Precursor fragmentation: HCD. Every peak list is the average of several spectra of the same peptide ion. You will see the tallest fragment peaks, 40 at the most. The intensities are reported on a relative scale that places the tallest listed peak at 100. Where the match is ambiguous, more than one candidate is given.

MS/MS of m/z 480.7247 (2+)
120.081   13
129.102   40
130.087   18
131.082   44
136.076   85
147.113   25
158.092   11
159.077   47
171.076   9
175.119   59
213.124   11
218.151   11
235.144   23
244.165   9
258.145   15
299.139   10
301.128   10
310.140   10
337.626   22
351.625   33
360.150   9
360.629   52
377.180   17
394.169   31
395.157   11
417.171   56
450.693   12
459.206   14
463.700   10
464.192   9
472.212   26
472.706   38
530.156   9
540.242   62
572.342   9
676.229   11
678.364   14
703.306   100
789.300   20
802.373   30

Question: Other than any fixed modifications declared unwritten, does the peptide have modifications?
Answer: The answer is no.

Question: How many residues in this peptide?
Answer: 8 amino acid residues.

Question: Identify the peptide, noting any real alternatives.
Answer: SAVYYSDR
Estimated confidence: firm

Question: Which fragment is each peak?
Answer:
703.306 → y5
136.076 → imm(Y)
540.242 → y4
175.119 → y1
159.077 → b2
131.082 → a2
802.373 → y6
472.212 → precursor-NH3(2+)
377.180 → y3
258.145 → b3
158.092 → y1-NH3
360.150 → y3-NH3

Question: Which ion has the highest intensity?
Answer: The peak at m/z 703.306 comes from y5, that is, the last 5 residues (YYSDR), charge 1+.

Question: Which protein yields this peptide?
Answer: Uncharacterized HTH-type transcriptional regulator YafC (yafC, P30864), residues 269 to 276.

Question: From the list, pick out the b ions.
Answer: b2 and b3.

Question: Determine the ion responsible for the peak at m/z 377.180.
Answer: What appears at m/z 377.180 is y3, namely the last 3 residues (SDR), charge 1+.